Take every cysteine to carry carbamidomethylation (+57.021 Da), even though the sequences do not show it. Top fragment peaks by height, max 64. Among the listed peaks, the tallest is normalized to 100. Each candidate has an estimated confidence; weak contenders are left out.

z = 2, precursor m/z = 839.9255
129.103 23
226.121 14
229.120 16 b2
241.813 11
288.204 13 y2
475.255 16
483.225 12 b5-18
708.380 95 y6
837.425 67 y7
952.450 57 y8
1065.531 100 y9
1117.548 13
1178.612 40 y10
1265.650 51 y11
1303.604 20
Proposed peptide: IDGQSILDEPGHELR
Probability: 0.99
Other candidates: none
Mods: none
Elemental formula: C71H115N21O26
Precursor error: +2.5 ppm
Cleavages seen: 8 of 14
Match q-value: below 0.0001
Protein: ABC transporter, ATP-binding protein (BruAb1_0218, Q57FF7)
Organism: Brucella abortus
Measured neutral mass: 1677.836 Da
Order not shown by the fragments: I1-D2, G3-Q4, P10-E13, L14-R15

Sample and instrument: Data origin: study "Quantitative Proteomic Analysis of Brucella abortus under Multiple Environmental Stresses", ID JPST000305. organism=Brucella abortus. Brucella abortus was exposed for 3 h to seven single stresses (serum, nutrient starvation, acid/heat/salt/osmotic, peroxide/nitric oxide, oxygen deficiency, iron limitation, polymyxin B) and a combined multi-stress, then compared with a control grown in tryptic soy broth. Label-free proteomics quantified the proteome changes, with two biological and two technical replicates per condition. Recorded for this sample: strain: 104-M; material: cells. Peptides were generated by digestion with trypsin. Analysis was carried out on Q Exactive.